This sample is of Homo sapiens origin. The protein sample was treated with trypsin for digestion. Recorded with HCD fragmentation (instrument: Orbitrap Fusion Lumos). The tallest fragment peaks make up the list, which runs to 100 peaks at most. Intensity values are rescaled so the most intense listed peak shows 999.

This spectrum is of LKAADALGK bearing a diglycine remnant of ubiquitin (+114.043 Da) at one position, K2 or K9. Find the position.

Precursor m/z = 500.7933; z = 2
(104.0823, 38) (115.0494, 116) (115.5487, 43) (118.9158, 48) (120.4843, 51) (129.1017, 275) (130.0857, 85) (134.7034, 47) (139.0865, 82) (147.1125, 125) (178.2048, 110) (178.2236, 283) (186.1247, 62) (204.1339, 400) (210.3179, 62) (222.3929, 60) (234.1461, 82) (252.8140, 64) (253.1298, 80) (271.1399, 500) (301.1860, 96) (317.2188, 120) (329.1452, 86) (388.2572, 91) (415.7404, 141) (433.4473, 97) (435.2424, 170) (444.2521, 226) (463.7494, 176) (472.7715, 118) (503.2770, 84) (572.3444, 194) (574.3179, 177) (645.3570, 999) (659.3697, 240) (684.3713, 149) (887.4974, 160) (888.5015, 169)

The observation of y2 at 204.1339, y6 at 574.3179 and y7 at 645.3570 is consistent with K2 and inconsistent with K9. The modified site is K2, giving LK(+114.04)AADALGK.

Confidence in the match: very high
Ion assignments:
ion	m/z
y1-H2O	129.1017
y1-NH3	130.0857
y1	147.1125
y2-H2O	186.1247
y2	204.1339
y3	317.2188
int(AADA)	329.1452
y4	388.2572
y8-H2O(2+)	435.2424
y8(2+)	444.2521
y5	503.2770
y6	574.3179
y7	645.3570
b6	684.3713
y8	887.4974
y8 13C	888.5015